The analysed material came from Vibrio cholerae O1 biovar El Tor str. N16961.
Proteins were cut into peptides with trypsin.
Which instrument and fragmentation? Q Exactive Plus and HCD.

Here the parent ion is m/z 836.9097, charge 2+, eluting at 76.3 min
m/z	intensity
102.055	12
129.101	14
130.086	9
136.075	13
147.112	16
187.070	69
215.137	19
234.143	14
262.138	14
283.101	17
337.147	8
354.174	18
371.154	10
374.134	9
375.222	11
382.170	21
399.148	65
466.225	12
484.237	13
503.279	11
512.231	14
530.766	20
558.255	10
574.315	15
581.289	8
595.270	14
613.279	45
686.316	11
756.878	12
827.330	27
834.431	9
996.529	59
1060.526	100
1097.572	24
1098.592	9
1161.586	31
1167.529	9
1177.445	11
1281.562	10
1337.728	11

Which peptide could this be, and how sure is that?
- [Gln->pyro-Glu]-QTGEITPEM[Oxidation]IAQIDK 0.99

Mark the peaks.
Imm-E 102.06
y1-H2O 129.10
y1-NH3 130.09
y1 147.11
internal GE 187.07
internal IT 215.14
y2 262.14
a4 371.15
internal PEM[Oxidation] 374.13
y3 375.22
b4 399.15
a5 484.24
y4 503.28
b5 512.23
y9(2+) 530.77
internal PEM[Oxidation]IA 558.26
y5 574.32
y10(2+) 581.29
b6-H2O 595.27
b6 613.28
internal PEM[Oxidation]IAQ 686.32
y7 834.43
y9-CH4SO 996.53
y9 1060.53
y10-CH4SO 1097.57
b12-NH3 1281.56